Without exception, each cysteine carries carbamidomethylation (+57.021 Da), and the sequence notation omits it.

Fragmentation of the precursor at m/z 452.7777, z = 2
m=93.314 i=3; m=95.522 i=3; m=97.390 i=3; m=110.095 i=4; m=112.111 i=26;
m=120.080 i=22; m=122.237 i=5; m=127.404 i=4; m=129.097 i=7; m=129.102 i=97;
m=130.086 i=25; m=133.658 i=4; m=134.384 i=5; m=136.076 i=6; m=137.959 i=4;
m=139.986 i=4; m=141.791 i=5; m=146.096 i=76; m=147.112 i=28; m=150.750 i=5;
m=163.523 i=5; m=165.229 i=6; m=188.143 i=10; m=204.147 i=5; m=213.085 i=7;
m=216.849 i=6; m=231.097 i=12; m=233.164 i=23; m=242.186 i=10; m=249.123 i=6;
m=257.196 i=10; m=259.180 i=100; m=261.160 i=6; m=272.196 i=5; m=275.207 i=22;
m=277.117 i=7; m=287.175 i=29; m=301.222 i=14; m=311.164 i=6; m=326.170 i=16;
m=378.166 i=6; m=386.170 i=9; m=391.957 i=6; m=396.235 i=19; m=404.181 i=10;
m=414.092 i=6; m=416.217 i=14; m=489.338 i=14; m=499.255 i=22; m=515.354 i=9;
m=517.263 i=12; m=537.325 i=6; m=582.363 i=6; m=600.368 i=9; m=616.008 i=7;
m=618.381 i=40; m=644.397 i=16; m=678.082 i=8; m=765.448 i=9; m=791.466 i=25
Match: [Delta:H(2)C(2)]-IFETIKK - possible, 55%; alternatively none of these - possible, 45%
Fragment annotation: 147.112 = y1+, 275.207 = y2+, 489.338 = y4+, 618.381 = y5+, 765.448 = y6+, 287.175 = b2+, 416.217 = b3+, 517.263 = b4+, 129.102 = y1-H2O+, 130.086 = y1-NH3+, 257.196 = y2-H2O+, 600.368 = y5-H2O+, 499.255 = b4-H2O+, 112.111 = a1+, 259.180 = a2+, 213.085 = int ET-H2O, 231.097 = int ET, 242.186 = int IK, 249.123 = int FE-CO, 277.117 = int FE, 378.166 = int FET, 120.080 = imm(F)

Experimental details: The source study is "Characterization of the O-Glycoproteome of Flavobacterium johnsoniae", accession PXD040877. The analysed material came from Flavobacterium johnsoniae UW101. Cleavage enzyme: trypsin. MS/MS acquired on Orbitrap Fusion Lumos.